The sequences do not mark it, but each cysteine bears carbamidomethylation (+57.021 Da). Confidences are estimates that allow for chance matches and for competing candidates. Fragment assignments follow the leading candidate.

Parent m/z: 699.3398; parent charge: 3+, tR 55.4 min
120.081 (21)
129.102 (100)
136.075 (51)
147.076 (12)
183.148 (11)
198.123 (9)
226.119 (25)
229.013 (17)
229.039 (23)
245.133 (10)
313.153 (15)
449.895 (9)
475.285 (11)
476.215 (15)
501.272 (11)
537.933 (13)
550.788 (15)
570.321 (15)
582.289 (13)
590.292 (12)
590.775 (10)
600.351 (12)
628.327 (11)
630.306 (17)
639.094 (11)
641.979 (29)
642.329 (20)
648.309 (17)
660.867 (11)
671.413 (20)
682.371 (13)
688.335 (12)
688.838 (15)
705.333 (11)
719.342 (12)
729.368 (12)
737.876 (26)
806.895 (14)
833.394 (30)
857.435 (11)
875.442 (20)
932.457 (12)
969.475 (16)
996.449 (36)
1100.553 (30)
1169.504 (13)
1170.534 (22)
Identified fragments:
136.08 imm. Y
475.29 y4
501.27 b5
550.79 y10²⁺
648.31 b6
705.33 y6
719.34 b7
833.39 b8
857.44 y8-H2O
875.44 y8
932.46 b9-CH4SO
996.45 b9
1100.55 y10
Peptide call: KLGDSM[+15.9949]ANYPQGLDDKTNI 0.90
Chemical formula: C88H142N24O33S
Calculated mass: 2094.9892 Da
Precursor error: +4.0 ppm
Bonds covered: 8 of 18
Precursor neutral mass: 2094.998 Da
Stretches of unproven order: K1-S5, P10-Q11, G12-L13, K16-I19

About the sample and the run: This one is from Homo sapiens. Recorded for this sample: material: frontal cortex; clinical group: Alzheimer's disease. The protein sample was treated with Lys-N for digestion. Tandem mass spectra were obtained on Orbitrap Eclipse by means of HCD fragmentation.